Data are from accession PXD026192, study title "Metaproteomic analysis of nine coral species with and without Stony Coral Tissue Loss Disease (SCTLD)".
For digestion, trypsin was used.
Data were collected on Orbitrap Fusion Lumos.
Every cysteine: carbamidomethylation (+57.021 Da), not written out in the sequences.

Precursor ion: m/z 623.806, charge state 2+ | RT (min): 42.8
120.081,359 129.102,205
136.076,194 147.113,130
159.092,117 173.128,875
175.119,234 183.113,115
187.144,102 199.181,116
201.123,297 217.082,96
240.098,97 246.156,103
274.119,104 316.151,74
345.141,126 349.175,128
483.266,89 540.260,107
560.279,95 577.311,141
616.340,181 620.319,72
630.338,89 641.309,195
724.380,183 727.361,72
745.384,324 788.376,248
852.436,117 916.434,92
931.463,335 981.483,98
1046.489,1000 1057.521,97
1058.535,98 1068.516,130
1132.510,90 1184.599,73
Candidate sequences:
  TVDWEQLEAR, 99%
Modified residues: none; Chemical formula: C54H83N15O19; Stretches of unproven order: T1-V2, Q6-E8
Fragment assignments: {"175.119": "y1", "246.156": "y2", "616.340": "y5", "745.384": "y6", "931.463": "y7", "1046.489": "y8", "201.123": "b2", "316.151": "b3", "183.113": "b2-H2O", "173.128": "a2", "159.092": "immonium W"}